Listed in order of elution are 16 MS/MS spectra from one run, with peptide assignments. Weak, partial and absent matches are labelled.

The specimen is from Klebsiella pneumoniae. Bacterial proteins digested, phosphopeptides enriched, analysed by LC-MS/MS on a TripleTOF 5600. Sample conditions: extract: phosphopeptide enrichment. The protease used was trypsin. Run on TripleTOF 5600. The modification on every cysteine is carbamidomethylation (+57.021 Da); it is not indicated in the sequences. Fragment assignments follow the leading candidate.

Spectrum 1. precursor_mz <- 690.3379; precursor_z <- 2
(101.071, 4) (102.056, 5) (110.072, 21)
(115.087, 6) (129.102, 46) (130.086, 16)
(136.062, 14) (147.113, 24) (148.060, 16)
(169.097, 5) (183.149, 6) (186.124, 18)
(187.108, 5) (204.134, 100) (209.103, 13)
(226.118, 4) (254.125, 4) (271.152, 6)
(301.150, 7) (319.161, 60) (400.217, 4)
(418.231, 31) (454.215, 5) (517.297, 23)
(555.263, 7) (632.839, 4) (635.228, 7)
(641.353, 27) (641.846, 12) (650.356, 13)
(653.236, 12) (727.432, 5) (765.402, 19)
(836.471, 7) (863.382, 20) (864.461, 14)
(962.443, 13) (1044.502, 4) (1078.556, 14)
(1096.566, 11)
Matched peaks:
ion	m/z
y(1)+	147.113
y(2)+	204.134
y(3)+	319.161
y(4)+	418.231
y(5)+	517.297
y(7)+	727.432
y(10)++	555.263
b(2)+	271.152
b(5)+	653.236
b(7)+	863.382
b(8)+	962.443
y(1)-H2O+	129.102
y(1)-NH3+	130.086
y(2)-H2O+	186.124
y(2)-NH3+	187.108
y(3)-H2O+	301.150
y(4)-H2O+	400.217
b(2)-NH3+	254.125
b(4)-H3PO4+	454.215
b(5)-H2O+	635.228
b(7)-H3PO4+	765.402
b(8)-H3PO4+	864.461
b(9)-NH3+	1044.502
b(10)-H3PO4+	1078.556
p-H3PO4++	641.353
Assignment: NRS(ph)NTPIVVDGK (very likely); else NRSNT(ph)PIVVDGK (long shot)
The site of the modification is ambiguous.
Monoisotopic mass: 1378.6606 Da
Intensity explained: 77%
Taxon: Klebsiella pneumoniae
Observed mass: 1378.661 Da

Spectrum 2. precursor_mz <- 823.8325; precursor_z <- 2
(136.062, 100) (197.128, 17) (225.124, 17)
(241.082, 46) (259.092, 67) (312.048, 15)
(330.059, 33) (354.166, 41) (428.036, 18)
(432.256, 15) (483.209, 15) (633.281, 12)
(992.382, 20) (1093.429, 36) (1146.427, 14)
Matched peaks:
ion	m/z
y(3)+	432.256
y(7)+	992.382
y(8)+	1093.429
b(2)+	225.124
b(3)+	354.166
b(4)+	483.209
a(2)+	197.128
Assignment: (pyro)-QIEEATSDY(ph)DREK (very likely); else (pyro)-QIEEATS(ph)DYDREK (long shot)
The site of the modification is ambiguous.
Monoisotopic mass: 1645.6509 Da
Intensity explained: 34%
Observed mass: 1645.650 Da

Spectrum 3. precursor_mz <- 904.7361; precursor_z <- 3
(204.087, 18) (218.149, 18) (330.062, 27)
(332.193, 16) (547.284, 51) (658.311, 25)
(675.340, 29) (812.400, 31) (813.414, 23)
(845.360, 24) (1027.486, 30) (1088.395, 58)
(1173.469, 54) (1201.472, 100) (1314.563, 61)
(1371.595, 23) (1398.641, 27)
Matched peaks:
ion	m/z
y(2)+	218.149
y(3)+	332.193
y(5)+	547.284
y(6)+	675.340
y(7)+	812.400
y(9)+	1027.486
y(13)+	1398.641
b(7)+	845.360
b(8)+	1088.395
b(9)+	1201.472
b(10)+	1314.563
b(11)+	1371.595
y(6)-NH3+	658.311
Assignment: LSDEERDY(ph)IIGGQESQHQTNNAK (likely); else LS(ph)DEERDYIIGGQESQHQTNNAK (long shot)
The site of the modification is ambiguous.
Observed mass: 2711.186 Da

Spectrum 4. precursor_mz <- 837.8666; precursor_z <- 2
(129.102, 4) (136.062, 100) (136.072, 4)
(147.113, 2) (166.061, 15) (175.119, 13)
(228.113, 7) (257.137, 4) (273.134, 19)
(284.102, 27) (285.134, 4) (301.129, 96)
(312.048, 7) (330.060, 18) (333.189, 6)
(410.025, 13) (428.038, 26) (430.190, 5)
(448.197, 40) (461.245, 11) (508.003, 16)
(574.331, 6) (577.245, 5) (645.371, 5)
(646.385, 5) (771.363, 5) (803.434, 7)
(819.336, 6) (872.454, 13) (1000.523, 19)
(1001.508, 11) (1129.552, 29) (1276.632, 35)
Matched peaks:
ion	m/z
y(1)+	175.119
y(3)+	333.189
y(4)+	461.245
y(5)+	574.331
y(6)+	645.371
y(8)+	803.434
b(2)+	301.129
b(3)+	448.197
b(4)+	577.245
y(9)-H3PO4+	872.454
y(10)-H3PO4+	1000.523
y(11)-H3PO4+	1129.552
y(12)-H3PO4+	1276.632
b(3)-H2O+	430.190
a(2)+	273.134
HF internal	285.134
Assignment: YHFEQS(ph)SAAIQSAR (very likely); else YHFEQSS(ph)AAIQSAR (long shot)
The site of the modification is ambiguous.
Monoisotopic mass: 1673.7199 Da
Intensity explained: 54%
Observed mass: 1673.719 Da

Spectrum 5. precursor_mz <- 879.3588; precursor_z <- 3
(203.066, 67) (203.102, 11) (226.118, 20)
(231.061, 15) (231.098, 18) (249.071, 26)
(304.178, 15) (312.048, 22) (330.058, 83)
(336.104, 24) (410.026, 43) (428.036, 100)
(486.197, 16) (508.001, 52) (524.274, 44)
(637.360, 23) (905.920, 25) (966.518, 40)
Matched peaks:
ion	m/z
y(2)+	249.071
y(3)+	336.104
b(2)+	304.178
y(2)-H2O+	231.061
b(4)-H3PO4+	524.274
b(5)-H3PO4+	637.360
b(9)-H3PO4+	966.518
Assignment: RFHT(ph)LSGGKPQMEGADDYTESDD (likely); else RFHTLS(ph)GGKPQMEGADDYTESDD (long shot)
The site of the modification is ambiguous.
Taxon: Klebsiella pneumoniae
Observed mass: 2635.055 Da

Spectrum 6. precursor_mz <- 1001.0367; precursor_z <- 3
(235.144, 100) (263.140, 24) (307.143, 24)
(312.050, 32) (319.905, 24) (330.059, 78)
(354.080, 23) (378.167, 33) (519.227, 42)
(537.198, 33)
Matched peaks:
ion	m/z
y(4)+	537.198
b(2)+	263.140
b(3)+	378.167
a(2)+	235.144
Assignment: VYDLEDEDNHQEFTCHSDDDCDDK (toss-up)
Observed mass: 3000.088 Da

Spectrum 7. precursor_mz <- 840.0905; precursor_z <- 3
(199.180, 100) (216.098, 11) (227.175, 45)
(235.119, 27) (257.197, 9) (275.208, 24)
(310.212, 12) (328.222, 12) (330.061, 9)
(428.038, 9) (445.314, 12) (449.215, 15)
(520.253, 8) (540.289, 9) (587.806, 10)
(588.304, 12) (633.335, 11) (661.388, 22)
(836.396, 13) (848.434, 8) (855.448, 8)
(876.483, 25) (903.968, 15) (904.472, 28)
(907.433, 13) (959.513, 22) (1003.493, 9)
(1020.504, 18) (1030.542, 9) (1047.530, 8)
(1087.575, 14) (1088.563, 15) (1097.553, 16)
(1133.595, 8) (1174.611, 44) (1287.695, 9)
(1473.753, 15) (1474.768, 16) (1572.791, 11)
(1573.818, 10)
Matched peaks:
ion	m/z
y(2)+	275.208
y(4)+	445.314
y(6)+	661.388
y(8)+	876.483
b(2)+	227.175
b(3)+	328.222
b(11)+	1133.595
y(2)-H2O+	257.197
y(9)-H3PO4+	959.513
y(11)-H3PO4+	1087.575
y(12)-H3PO4+	1174.611
y(12)-H3PO4++	587.806
y(13)-H3PO4+	1287.695
y(15)-H3PO4+	1473.753
y(17)-H3PO4++	855.448
y(18)-H3PO4++	903.968
y(22)-H3PO4++	1097.553
b(3)-H2O+	310.212
a(2)+	199.180
NT internal	216.098
PH internal	235.119
PHVD internal	449.215
PHVDA internal	520.253
PHVDAI internal	633.335
y(12)-H3PO4++ isotope	588.304
y(18)-H3PO4++ isotope	904.472
y(15)-H3PO4+ isotope	1474.768
Assignment: ILTANTPHVDAISGAT(ph)SQSEAVKK (likely); else ILTANTPHVDAISGATS(ph)QSEAVKK (long shot)
The site of the modification is ambiguous.
Observed mass: 2517.250 Da

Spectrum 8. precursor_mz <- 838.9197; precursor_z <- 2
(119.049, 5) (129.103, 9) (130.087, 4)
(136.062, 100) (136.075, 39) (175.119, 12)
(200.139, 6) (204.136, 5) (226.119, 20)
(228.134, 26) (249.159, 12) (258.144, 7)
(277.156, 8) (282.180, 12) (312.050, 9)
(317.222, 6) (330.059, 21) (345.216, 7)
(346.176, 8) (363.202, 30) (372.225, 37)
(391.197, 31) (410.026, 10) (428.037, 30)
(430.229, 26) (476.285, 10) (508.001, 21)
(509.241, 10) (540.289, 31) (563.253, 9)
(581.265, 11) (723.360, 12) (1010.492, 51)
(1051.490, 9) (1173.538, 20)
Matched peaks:
ion	m/z
y(2)+	204.136
y(4)+	430.229
y(10)+	1010.492
y(11)+	1173.538
b(3)+	228.134
b(4)+	391.197
y(1)-H2O+	129.103
y(1)-NH3+	130.087
a(3)+	200.139
a(4)+	363.202
PSTASH internal	581.265
immonium Y	136.075
Assignment: GGIYLYPSTASHPEGK (very likely)
Monoisotopic mass: 1675.8206 Da
Intensity explained: 39%
Taxon: Klebsiella pneumoniae
Observed mass: 1675.825 Da

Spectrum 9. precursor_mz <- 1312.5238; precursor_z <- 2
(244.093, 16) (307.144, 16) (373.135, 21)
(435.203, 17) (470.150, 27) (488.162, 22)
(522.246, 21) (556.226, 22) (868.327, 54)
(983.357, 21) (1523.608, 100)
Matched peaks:
ion	m/z
y(2)+	307.144
y(4)+	435.203
y(8)+	868.327
y(9)+	983.357
y(14)+	1523.608
b(3)+	244.093
b(4)+	373.135
b(5)+	488.162
b(5)-H2O+	470.150
Assignment: DGAEDAQDDLAPSIQDDGCESGACK (very likely)
Monoisotopic mass: 2623.0286 Da
Intensity explained: 87%
Observed mass: 2623.033 Da

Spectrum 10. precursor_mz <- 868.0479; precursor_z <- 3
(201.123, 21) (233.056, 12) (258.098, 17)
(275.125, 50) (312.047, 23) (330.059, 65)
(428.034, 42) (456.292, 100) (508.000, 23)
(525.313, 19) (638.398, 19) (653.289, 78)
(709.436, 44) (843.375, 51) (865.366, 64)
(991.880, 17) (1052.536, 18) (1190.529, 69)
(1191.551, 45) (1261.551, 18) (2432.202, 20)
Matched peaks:
ion	m/z
y(5)+	653.289
y(7)+	865.366
y(10)+	1190.529
y(11)+	1261.551
b(2)+	275.125
b(6)+	843.375
Assignment: HHEYLYHVM(ox)DAPEVPDAEYDR (very likely)
Monoisotopic mass: 2601.1231 Da
Intensity explained: 40%
Taxon: Klebsiella pneumoniae
Observed mass: 2601.122 Da

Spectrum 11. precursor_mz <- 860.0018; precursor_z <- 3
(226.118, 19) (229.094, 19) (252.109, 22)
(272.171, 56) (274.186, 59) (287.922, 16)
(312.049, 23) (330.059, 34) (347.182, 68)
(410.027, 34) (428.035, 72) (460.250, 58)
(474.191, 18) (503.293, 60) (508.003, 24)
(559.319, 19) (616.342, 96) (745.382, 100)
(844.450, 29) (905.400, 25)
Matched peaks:
ion	m/z
y(2)+	274.186
y(4)+	460.250
y(5)+	559.319
y(6)+	616.342
y(7)+	745.382
y(8)+	844.450
b(4)+	474.191
Assignment: SRDDES(ph)ENDDFDDNVEGVGEVR (likely); else S(ph)RDDESENDDFDDNVEGVGEVR (long shot)
The site of the modification is ambiguous.
Taxon: Klebsiella pneumoniae
Observed mass: 2576.984 Da

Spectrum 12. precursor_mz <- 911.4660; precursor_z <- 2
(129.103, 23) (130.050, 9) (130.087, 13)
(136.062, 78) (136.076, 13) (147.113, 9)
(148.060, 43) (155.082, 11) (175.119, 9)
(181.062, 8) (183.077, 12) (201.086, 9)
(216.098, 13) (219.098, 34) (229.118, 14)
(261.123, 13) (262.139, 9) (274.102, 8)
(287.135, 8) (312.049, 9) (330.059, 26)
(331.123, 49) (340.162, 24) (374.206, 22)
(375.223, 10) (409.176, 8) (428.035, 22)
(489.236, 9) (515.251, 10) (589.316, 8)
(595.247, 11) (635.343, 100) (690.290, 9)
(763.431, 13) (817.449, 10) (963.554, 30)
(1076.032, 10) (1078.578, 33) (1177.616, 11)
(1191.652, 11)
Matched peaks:
ion	m/z
y(1)+	147.113
y(2)+	262.139
y(3)+	375.223
y(5)+	635.343
y(6)+	763.431
y(8)+	963.554
y(9)+	1078.578
y(10)+	1191.652
y(1)-H2O+	129.103
y(1)-NH3+	130.087
b(5)-H2O+	340.162
GTD internal	274.102
GAGT internal	287.135
PYL internal	374.206
PYLD internal	489.236
immonium Y	136.076
Assignment: AGAGTDSAIDSLKPYLDK (very likely)
Monoisotopic mass: 1820.9156 Da
Intensity explained: 43%
Observed mass: 1820.917 Da

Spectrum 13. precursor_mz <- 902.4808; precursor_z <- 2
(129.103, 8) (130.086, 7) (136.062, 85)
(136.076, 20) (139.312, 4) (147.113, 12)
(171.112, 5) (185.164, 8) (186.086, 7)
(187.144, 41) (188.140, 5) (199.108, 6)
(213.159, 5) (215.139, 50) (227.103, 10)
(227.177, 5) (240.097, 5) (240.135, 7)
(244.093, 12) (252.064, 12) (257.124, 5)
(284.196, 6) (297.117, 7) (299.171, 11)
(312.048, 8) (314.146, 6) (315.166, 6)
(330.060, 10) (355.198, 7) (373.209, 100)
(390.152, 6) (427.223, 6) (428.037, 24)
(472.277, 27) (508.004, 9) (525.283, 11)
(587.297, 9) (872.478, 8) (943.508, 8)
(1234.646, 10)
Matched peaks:
ion	m/z
y(1)+	147.113
y(3)+	373.209
y(4)+	472.277
y(8)+	872.478
y(9)+	943.508
b(2)+	215.139
y(1)-H2O+	129.103
y(1)-NH3+	130.086
y(3)-H2O+	355.198
a(2)+	187.144
LG internal	171.112
GQ internal	186.086
PE-CO internal	199.108
PE internal	227.103
LL internal	227.177
QQ internal	257.124
LLG internal	284.196
LGQ internal	299.171
GQQ internal	314.146
immonium Y	136.076
Assignment: TLLGQQGYATLADVPEK (very likely)
Monoisotopic mass: 1802.9414 Da
Intensity explained: 58%
Observed mass: 1802.947 Da

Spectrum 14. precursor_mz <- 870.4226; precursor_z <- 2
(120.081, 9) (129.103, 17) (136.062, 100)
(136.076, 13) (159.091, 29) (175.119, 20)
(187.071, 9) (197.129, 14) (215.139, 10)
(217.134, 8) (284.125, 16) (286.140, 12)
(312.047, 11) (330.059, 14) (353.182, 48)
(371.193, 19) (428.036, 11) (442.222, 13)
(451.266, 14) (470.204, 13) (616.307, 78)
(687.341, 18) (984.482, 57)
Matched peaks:
ion	m/z
y(5)+	616.307
y(6)+	687.341
y(9)+	984.482
b(3)+	371.193
b(4)+	442.222
y(1)-H2O+	129.103
b(3)-H2O+	353.182
a(2)+	215.139
GE internal	187.071
PGE internal	284.125
PGEW internal	470.204
immonium W	159.091
Assignment: ELQAWQPAEAPGEWK (very likely)
Monoisotopic mass: 1738.8315 Da
Intensity explained: 59%
Observed mass: 1738.831 Da

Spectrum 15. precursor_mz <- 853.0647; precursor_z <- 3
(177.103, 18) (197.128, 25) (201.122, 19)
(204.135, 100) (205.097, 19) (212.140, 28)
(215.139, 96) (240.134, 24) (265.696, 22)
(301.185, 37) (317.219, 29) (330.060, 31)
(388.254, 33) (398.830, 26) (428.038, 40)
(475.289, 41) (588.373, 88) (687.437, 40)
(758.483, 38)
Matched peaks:
ion	m/z
y(2)+	204.135
y(3)+	317.219
y(4)+	388.254
y(5)+	475.289
y(6)+	588.373
y(7)+	687.437
y(8)+	758.483
a(2)+	215.139
GF-CO internal	177.103
LS internal	201.122
GF internal	205.097
Assignment: EIGYVHSDM(ox)GFDANSCAVLSAIGK (very likely)
Monoisotopic mass: 2556.1625 Da
Intensity explained: 69%
Taxon: Klebsiella pneumoniae
Observed mass: 2556.172 Da

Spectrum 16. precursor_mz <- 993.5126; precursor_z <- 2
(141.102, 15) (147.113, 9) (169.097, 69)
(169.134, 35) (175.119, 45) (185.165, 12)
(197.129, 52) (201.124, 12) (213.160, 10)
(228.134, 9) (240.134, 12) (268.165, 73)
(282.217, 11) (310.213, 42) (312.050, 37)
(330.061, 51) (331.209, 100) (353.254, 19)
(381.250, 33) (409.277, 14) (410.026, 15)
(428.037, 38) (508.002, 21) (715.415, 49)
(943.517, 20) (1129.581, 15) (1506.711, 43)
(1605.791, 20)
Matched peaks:
ion	m/z
y(1)+	175.119
y(3)+	331.209
y(7)+	715.415
y(9)+	943.517
y(11)+	1129.581
y(14)+	1506.711
y(15)+	1605.791
b(2)+	169.097
b(3)+	268.165
b(4)+	381.250
a(2)+	141.102
a(4)+	353.254
PV-CO internal	169.134
VI-CO internal	185.165
PV internal	197.129
VI internal	213.160
PVI internal	310.213
Assignment: APVIVFDDADIDAVVDGVR (near certain)
Monoisotopic mass: 1985.0106 Da
Intensity explained: 74%
Observed mass: 1985.011 Da